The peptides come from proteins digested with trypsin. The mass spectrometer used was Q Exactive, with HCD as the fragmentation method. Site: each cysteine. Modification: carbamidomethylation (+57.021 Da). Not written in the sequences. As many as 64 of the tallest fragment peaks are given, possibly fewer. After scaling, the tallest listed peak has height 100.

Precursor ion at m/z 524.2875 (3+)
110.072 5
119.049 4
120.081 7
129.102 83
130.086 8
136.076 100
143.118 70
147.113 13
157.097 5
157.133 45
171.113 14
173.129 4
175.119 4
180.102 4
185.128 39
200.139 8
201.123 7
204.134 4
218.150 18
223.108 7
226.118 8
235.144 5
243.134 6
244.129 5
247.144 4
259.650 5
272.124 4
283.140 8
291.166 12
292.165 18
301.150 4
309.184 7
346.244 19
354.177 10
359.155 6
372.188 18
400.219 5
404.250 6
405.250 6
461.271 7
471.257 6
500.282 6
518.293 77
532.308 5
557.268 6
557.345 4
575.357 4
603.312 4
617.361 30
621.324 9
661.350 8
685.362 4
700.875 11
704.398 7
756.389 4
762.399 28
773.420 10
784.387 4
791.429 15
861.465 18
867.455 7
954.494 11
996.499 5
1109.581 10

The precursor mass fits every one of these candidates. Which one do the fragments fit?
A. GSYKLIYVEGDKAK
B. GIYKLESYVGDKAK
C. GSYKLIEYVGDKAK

Answer: B

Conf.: almost certain, 99%
What each peak is: 129.102 y1-H2O | 130.086 y1-NH3 | 136.076 immonium Y | 143.118 a2 | 147.113 y1 | 157.097 int VG | 171.113 b2 | 200.139 y2-H2O | 201.123 y2-NH3 | 218.150 y2 | 243.134 int LE | 244.129 int DK | 259.650 y5^2+ | 272.124 int VGD | 292.165 int YK | 301.150 int GDK | 309.184 y6^2+ | 346.244 y3 | 372.188 int GDKA | 400.219 int VGDK | 405.250 int IYK | 461.271 y4 | 500.282 y5-H2O | 518.293 y5 | 557.345 b5-H2O | 575.357 b5 | 617.361 y6 | 700.875 y12^2+ | 704.398 b6 | 773.420 b7-H2O | 791.429 b7 | 867.455 y8 | 954.494 b8 | 996.499 y9 | 1109.581 y10